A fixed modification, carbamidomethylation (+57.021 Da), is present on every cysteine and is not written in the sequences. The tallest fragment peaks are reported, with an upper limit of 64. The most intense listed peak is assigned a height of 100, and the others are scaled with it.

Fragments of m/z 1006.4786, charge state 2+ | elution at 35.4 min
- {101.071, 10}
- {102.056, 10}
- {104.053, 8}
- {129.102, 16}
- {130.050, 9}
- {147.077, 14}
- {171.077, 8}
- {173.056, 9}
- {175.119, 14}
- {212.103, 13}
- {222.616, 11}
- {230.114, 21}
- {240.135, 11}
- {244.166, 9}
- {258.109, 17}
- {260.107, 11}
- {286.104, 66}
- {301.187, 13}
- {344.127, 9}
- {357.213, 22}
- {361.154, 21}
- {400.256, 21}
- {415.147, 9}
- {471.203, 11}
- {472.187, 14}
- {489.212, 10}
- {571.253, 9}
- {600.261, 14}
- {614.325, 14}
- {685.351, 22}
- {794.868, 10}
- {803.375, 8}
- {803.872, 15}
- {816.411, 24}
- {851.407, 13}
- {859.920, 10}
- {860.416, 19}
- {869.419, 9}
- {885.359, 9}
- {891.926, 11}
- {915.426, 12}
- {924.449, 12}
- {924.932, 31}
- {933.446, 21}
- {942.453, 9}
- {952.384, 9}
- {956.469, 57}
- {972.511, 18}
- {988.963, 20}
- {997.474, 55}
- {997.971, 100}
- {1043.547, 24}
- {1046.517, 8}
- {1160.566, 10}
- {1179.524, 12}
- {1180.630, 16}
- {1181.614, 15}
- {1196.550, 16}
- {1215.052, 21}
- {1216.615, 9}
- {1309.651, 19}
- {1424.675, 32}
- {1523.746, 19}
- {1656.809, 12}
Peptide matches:
1. QTMQVDEHARPQTTLEQ: 0.99
PTMs: none
Chemical formula: C82H134N26O31S
Matched intensity: 56%
From protein: 3-ketoacyl-CoA thiolase, mitochondrial (ACAA2, P42765)
Organism: Homo sapiens
Measured neutral mass: 2010.943 Da
Order not shown by the fragments: E7-H8, P11-E16
Peak annotations:
101.07 → a1
102.06 → immonium E
104.05 → immonium M
130.05 → y1-NH3
147.08 → y1
212.10 → b2-H2O
230.11 → b2
258.11 → y2-H2O
260.11 → internal-MQ
344.13 → b3-NH3
361.15 → b3
471.20 → b4-H2O
472.19 → b4-NH3
489.21 → b4
571.25 → b5-NH3
803.38 → b14-H2O^2
803.87 → b14-NH3^2
816.41 → y7
859.92 → b15-H2O^2
860.42 → b15-NH3^2
891.93 → y15^2
924.93 → b16-NH3^2
933.45 → b16^2
942.45 → y16^2
952.38 → b8-NH3
972.51 → y8
997.47 → prec-H2O^2
997.97 → prec-NH3^2
1043.55 → y9
1179.52 → b10-NH3
1196.55 → b10
1309.65 → y11
1424.68 → y12
1523.75 → y13

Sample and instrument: Origin (species): Homo sapiens. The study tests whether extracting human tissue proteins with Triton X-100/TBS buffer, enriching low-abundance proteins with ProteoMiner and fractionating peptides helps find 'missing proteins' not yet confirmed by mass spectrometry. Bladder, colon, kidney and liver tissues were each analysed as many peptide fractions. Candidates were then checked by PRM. Sample details: material: kidney tissue; method: LC-MS/MS, Q Exactive HF. These are HCD spectra.